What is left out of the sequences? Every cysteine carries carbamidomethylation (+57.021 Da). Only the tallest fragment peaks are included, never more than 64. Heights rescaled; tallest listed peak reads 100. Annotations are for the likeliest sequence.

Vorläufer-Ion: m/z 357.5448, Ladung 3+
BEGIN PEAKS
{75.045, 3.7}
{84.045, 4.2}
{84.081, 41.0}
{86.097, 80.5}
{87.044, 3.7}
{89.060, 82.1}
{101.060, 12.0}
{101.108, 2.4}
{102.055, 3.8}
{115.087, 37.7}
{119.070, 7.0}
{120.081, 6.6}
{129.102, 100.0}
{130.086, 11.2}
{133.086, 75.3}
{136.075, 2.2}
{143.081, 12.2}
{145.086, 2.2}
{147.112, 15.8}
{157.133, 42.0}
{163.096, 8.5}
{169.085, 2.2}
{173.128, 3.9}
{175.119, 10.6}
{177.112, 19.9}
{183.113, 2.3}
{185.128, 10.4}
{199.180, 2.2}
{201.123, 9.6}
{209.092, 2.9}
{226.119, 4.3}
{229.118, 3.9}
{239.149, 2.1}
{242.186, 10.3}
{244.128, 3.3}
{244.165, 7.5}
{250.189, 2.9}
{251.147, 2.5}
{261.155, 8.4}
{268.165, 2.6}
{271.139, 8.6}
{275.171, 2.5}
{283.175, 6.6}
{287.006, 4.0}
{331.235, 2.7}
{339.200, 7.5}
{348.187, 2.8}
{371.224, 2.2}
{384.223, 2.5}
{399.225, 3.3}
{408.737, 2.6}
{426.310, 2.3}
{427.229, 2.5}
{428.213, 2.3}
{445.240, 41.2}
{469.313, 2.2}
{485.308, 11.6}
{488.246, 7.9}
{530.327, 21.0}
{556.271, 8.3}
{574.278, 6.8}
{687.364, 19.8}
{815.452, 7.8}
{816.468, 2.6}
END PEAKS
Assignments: 84.05 is E-H2O immonium, 84.08 is K-NH3 immonium, 86.10 is L/I immonium, 101.11 is K immonium, 102.06 is E immonium, 115.09 is a2, 129.10 is y1-H2O, 130.09 is y1-NH3, 143.08 is b2, 147.11 is y1, 244.13 is y2-NH3, 261.16 is y2, 348.19 is y3, 399.23 is y7-H2O^2, 427.23 is y4-H2O, 428.21 is y4-NH3, 445.24 is y4, 556.27 is y5-H2O, 574.28 is y5, 687.36 is y6, 815.45 is y7
Call: AALKLEPSNK, probability 99%
Elemental formula: C47H83N13O15; Precursor mass error: -0.5 ppm; Intensity explained: 49%; From protein: Peptidyl-prolyl cis-trans isomerase FKBP8 (Fkbp8, O35465); Protein positions: 321-330; Neutral mass: 1069.613 Da

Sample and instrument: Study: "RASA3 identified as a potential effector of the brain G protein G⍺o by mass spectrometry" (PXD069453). Biological source: Mus musculus. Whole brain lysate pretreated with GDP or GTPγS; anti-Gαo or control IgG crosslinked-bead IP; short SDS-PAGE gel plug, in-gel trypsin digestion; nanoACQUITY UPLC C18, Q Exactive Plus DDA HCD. Recorded for this sample: material: whole brain lysate immunoprecipitate; treatment: anti-Gαo IP, GTPγS; dose: 100 µM nucleotide; extract: gel plug in-gel tryptic digest. The digesting enzyme was trypsin. Recorded on Q Exactive Plus.